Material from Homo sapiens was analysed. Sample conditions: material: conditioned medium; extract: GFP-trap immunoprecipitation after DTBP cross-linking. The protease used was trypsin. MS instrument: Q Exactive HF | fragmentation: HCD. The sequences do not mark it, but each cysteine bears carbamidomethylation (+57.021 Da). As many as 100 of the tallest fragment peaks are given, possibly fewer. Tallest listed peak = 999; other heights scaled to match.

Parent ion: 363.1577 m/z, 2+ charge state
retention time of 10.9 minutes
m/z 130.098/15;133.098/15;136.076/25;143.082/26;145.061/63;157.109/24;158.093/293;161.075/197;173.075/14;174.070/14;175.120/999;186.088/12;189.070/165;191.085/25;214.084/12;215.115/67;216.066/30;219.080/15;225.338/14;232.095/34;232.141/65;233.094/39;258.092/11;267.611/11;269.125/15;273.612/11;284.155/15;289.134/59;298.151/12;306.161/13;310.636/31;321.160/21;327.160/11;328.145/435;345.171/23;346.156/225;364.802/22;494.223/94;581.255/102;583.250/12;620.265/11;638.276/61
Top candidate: SGSMMGR (firm, 99%)
Modified residues: none; Bond coverage: 5 of 6; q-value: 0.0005; Source protein: Inter-alpha-trypsin inhibitor heavy chain H4 (ITIH4, Q3T052); Protein positions: 283-289; Protein's organism: Bos taurus; Observed mass: 724.301 Da; Residues the ladder does not order: none
Fragment annotation:
| m/z | ion |
|---|---|
| 175.120 | y1 |
| 232.141 | y2 |
| 494.223 | y4 |
| 581.255 | y5 |
| 638.276 | y6 |
| 145.061 | b2 |
| 232.095 | b3 |
| 157.109 | y1-H2O |
| 158.093 | y1-NH3 |
| 215.115 | y2-NH3 |
| 345.171 | y3-H2O |
| 346.156 | y3-NH3 |
| 620.265 | y6-H2O |
| 310.636 | y6-H2O^2 |
| 214.084 | b3-H2O |
| 161.075 | MG-CO internal |
| 189.070 | MG internal |
| 191.085 | SM-CO internal |
| 219.080 | SM internal |